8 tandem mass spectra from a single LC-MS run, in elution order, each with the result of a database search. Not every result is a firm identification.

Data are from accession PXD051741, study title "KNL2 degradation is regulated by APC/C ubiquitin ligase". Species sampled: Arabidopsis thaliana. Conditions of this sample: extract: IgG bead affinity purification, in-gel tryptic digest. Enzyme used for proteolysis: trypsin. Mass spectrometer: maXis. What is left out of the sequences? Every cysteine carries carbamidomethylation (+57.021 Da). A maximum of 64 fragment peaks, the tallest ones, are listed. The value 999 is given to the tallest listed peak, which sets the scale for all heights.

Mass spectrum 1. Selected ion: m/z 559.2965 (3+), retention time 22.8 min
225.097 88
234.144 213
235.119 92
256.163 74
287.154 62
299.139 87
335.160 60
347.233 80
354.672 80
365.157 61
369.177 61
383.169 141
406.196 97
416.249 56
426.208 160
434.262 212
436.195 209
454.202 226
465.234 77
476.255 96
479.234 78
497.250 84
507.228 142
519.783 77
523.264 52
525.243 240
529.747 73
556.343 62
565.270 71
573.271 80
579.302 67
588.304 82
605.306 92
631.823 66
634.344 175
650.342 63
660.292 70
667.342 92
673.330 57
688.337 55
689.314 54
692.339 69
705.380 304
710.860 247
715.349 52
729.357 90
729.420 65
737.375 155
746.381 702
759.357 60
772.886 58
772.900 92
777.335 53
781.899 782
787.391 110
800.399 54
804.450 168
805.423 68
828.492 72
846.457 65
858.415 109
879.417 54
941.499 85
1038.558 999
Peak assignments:
  234.144 y2+
  347.233 y3+
  434.262 y4+
  634.344 y6+
  705.380 y7+
  804.450 y8+
  941.499 y9+
  1038.558 y10+
  519.783 y10++
  588.304 y11++
  631.823 y12++
  667.342 y13++
  710.860 y14++
  746.381 y15++
  781.899 y16++
  256.163 b3+
  416.249 y4-H2O+
  579.302 y11-H2O++
  737.375 y15-H2O++
  772.900 y16-H2O++
  225.097 SH internal
  235.119 HP internal
  383.169 SASH internal
  605.306 PHVAAE internal
Leading candidate: IAASASHPHVAAESLSK
Match probability: 0.99
Competing matches: none
Monoisotopic mass: 1674.8689 Da | Precursor neutral mass: 1674.868 Da | Residues the ladder does not order: A12-E13, S16-K17

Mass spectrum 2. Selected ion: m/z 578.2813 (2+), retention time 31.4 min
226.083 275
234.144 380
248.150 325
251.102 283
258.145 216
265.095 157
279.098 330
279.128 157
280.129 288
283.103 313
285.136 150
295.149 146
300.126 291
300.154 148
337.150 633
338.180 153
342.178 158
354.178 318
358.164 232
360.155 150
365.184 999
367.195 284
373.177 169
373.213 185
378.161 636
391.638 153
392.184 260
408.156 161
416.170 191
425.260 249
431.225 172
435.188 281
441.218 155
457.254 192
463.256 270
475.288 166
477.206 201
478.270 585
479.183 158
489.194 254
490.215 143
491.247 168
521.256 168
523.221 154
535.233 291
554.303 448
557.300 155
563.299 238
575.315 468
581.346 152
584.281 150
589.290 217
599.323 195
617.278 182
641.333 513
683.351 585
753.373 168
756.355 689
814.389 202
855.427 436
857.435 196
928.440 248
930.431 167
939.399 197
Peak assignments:
  234.144 y2+
  365.184 y3+
  478.270 y4+
  641.333 y5+
  756.355 y6+
  855.427 y7+
  300.126 b3+
  283.103 b3-NH3+
  342.178 NQV internal
  392.184 DYL internal
  491.247 VDYL internal
  523.221 DYLM internal
Leading candidate: GNQVDYLMSK picked at isotope +1
Match probability: 0.99
Competing matches: none
Monoisotopic mass: 1153.5438 Da | Precursor neutral mass: 1154.548 Da (M+1 peak) | Residues the ladder does not order: G1-Q3, S9-K10

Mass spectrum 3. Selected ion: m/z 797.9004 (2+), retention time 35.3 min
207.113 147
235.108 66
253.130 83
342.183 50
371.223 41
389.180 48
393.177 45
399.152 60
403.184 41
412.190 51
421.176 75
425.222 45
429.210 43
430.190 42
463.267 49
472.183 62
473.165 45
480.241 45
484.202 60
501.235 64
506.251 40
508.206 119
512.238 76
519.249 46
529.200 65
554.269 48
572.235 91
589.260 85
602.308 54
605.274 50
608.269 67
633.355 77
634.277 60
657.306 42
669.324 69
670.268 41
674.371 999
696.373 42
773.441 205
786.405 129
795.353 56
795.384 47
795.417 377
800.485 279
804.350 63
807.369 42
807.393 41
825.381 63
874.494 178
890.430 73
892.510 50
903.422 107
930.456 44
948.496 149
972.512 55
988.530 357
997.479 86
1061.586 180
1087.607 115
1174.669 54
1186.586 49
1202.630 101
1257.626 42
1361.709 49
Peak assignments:
  674.371 y6+
  773.441 y7+
  874.494 y8+
  988.530 y9+
  1087.607 y10+
  1202.630 y11+
  235.108 b2+
  393.177 b4+
  508.206 b5+
  589.260 b6-H2O+
  804.350 b8-H2O+
  903.422 b9-H2O+
  207.113 a2+
Leading candidate: SFGTDVNTVPSTIEK
Match probability: 0.99
Competing matches: none
Monoisotopic mass: 1593.7886 Da | Precursor neutral mass: 1593.786 Da | Residues the ladder does not order: S1-F2, G3-T4, P10-K15

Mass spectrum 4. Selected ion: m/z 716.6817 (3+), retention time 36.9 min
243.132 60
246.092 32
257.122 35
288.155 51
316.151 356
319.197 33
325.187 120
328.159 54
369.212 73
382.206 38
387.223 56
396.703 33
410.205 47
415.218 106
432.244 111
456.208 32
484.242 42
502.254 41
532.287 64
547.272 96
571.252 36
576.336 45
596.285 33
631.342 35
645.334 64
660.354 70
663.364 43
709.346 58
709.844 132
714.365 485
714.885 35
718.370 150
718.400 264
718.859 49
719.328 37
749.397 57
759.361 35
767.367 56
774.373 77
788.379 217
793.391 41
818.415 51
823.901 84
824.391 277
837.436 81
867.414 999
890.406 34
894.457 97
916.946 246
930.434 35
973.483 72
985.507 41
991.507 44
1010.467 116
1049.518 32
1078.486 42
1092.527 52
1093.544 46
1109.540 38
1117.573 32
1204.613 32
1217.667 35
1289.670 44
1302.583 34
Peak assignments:
  432.244 y4+
  547.272 y5+
  660.354 y6+
  890.406 y8+
  1117.573 y10+
  1204.613 y11+
  788.379 y15++
  823.901 y16++
  867.414 y17++
  916.946 y18++
  973.483 y19++
  316.151 b3+
  415.218 b4+
  502.254 b5+
  484.242 b5-H2O+
  288.155 a3+
  387.223 a4+
Leading candidate: SDLVSAGNAESVKDDLN[+0.9840]GLDK
Match probability: 0.99
Competing matches: none
Monoisotopic mass: 2147.0230 Da | Precursor neutral mass: 2147.023 Da | Residues the ladder does not order: S1-D2, G7-E10, V12-K13, G18-K21

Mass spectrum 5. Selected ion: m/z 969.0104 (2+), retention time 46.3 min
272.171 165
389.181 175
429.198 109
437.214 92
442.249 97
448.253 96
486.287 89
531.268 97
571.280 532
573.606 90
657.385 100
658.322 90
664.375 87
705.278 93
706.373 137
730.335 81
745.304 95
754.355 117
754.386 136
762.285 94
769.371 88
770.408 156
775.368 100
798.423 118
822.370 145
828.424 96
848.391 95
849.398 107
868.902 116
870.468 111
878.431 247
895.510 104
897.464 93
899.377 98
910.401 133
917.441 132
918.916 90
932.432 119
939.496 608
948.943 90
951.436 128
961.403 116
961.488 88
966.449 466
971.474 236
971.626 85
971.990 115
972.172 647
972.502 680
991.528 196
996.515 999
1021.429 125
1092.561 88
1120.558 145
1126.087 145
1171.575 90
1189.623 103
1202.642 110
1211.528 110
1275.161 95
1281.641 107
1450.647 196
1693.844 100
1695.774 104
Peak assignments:
  272.171 y2+
  571.280 y5+
  939.496 y9+
  996.515 y10+
  1281.641 y13+
  1693.844 y17-NH3+
Leading candidate: ILAAWTDAVGPTGLPSDPR
Match probability: 0.75
Competing matches: none
Precursor neutral mass: 1936.006 Da

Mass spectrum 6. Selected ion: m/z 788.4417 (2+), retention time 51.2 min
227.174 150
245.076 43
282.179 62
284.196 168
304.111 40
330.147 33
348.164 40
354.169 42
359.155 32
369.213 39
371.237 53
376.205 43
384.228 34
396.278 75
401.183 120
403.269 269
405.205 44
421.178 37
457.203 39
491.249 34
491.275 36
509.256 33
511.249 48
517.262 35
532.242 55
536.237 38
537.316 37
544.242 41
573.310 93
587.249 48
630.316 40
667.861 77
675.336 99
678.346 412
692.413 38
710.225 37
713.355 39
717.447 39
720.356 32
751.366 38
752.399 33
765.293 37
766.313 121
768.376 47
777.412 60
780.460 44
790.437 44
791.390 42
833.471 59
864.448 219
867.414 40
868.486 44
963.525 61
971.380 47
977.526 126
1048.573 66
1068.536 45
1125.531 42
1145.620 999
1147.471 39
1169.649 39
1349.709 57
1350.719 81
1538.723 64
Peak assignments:
  678.346 y6+
  777.412 y7+
  864.448 y8+
  977.526 y9+
  1048.573 y10+
  1145.620 y11+
  573.310 y11++
  1349.709 y13+
  227.174 b2+
  284.196 b3+
  282.179 PAI internal
  369.213 PAIS internal
  532.242 PVGYD internal
  1350.719 y13+ 13C
Leading candidate: LLGFPAISVPVGYDK
Match probability: 0.99
Competing matches: none
Monoisotopic mass: 1574.8708 Da | Precursor neutral mass: 1574.869 Da | Residues the ladder does not order: P10-K15

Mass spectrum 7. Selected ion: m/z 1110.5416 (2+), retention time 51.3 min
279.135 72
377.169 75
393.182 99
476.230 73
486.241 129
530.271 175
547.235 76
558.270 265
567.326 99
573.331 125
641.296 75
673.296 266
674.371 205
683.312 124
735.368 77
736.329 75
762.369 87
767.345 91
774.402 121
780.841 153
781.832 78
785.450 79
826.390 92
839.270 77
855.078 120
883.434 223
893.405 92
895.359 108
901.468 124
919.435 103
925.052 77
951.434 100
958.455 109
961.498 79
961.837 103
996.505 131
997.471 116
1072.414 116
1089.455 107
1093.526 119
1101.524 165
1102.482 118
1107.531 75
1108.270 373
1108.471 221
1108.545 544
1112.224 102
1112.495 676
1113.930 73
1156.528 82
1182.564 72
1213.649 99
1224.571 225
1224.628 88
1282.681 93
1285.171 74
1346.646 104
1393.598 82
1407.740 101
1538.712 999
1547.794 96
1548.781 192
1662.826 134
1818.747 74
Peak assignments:
  1224.571 y11+
  1547.794 y14+
  774.402 y14++
  1662.826 y15+
  558.270 b7+
  673.296 b8+
  883.434 b10+
  996.505 b11+
  1224.628 b13+
  1101.524 precursor-H2O++
Leading candidate: AAMGGGLDPLLLN[+0.9840]GMYDQGAVR
Match probability: 0.55
Competing matches: none
Precursor neutral mass: 2219.069 Da

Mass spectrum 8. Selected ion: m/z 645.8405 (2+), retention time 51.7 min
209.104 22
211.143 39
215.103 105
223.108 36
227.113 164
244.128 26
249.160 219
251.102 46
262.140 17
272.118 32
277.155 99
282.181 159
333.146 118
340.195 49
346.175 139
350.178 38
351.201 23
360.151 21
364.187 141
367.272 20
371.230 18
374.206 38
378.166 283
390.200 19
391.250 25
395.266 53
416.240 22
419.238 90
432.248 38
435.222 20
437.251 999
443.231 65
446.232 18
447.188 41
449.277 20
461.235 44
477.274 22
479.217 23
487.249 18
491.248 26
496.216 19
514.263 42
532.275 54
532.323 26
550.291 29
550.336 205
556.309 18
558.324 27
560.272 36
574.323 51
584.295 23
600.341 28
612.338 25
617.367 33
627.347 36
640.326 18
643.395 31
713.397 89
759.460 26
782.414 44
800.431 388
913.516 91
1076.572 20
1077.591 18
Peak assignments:
  227.113 y2+
  340.195 y3+
  437.251 y4+
  550.336 y5+
  713.397 y6+
  800.431 y7+
  913.516 y8+
  1076.572 y9+
  215.103 b2+
  378.166 b3+
  491.248 b4+
  209.104 y2-H2O+
  419.238 y4-H2O+
  782.414 y7-H2O+
  360.151 b3-H2O+
  560.272 b5-H2O+
  211.143 LP internal
  223.108 SY-CO internal
  249.160 YL-CO internal
  251.102 SY internal
  277.155 YL internal
  282.181 PLA internal
  346.175 YLS-H2O internal
  364.187 YLS internal
  374.206 YLP internal
  395.266 LPLA internal
  477.274 LSYL internal
Leading candidate: DVYLSYLPLAH
Match probability: 0.75
Competing matches: DVYISYLPLAH (confidence 0.20)
The sequence fits with Ile and with Leu.
Precursor neutral mass: 1289.666 Da